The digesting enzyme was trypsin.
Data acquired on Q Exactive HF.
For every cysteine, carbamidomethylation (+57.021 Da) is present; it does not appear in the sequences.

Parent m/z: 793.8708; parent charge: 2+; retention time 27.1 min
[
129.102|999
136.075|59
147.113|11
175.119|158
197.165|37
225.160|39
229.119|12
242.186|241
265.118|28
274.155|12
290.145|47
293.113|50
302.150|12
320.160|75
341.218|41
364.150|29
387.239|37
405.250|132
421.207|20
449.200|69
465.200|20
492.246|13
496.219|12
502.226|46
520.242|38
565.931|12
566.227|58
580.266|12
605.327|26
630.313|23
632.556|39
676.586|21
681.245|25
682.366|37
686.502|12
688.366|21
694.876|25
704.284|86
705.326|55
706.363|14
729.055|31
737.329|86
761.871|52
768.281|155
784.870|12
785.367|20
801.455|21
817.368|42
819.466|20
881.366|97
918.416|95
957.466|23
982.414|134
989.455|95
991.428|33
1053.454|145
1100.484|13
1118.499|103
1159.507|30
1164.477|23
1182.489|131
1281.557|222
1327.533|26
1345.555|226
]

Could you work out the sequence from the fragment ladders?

The neutral mass of the precursor (m/z 793.8708, 2+) is 1585.727 Da.

y ions in order from the C-terminus, measured from water plus a proton (19.018):
y1 175.119: +156.101 = R
y2 290.145: +115.026 = D
y4 566.227: +276.082 = tentatively E + M(+15.99), order unknown
y5 681.245: +115.018 = D
y6 768.281: +87.036 = S
y7 881.366: +113.085 = L/I
y8 982.414: +101.048 = T
y9 1053.454: +71.040 = A
y10 1182.489: +129.035 = E
y11 1345.555: +163.066 = Y
Spacing between the final y ion and MH+: 241.18 = tentatively K + L/I, order unknown

b ladder, read from the N-terminal end, beginning with a proton (1.007):
b2 242.186: +241.179 = tentatively K + L/I, order unknown
b3 405.250: +163.064 = Y
b5 605.327: +200.077 = tentatively A + E, order unknown
b7 819.466: +214.139 = tentatively L/I + T, order unknown

Putting the steps together: (241.179 Da)YEATLSD(276.082 Da)DR. This is not a full sequence. Mass does not tell L from I, so L stands for either.

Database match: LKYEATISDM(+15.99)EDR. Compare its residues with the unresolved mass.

- LK: calculated 241.179, observed 241.179
- M(+15.99)E: calculated 276.078, observed 276.082
The peptide's calculated mass is 1585.729 Da.

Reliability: very strong, 99%
Fragment assignments:
- 136.075: Imm-Y
- 175.119: y1
- 225.160: b2-NH3
- 242.186: b2
- 265.118: internal YE-CO
- 290.145: y2
- 293.113: internal YE
- 364.150: internal YEA
- 387.239: b3-H2O
- 405.250: b3
- 421.207: internal KYE
- 465.200: internal YEAT
- 492.246: internal KYEA
- 502.226: y4-CH4SO
- 566.227: y4
- 605.327: b5
- 681.245: y5
- 688.366: b6-H2O
- 704.284: y6-CH4SO
- 705.326: y12-CH4SO 2+
- 737.329: y12 2+
- 761.871: prec-CH4SO 2+
- 768.281: y6
- 784.870: prec-H2O 2+
- 785.367: prec-NH3 2+
- 801.455: b7-H2O
- 817.368: y7-CH4SO
- 819.466: b7
- 881.366: y7
- 918.416: y8-CH4SO
- 982.414: y8
- 989.455: y9-CH4SO
- 1053.454: y9
- 1118.499: y10-CH4SO
- 1164.477: y10-H2O
- 1182.489: y10
- 1281.557: y11-CH4SO
- 1327.533: y11-H2O
- 1345.555: y11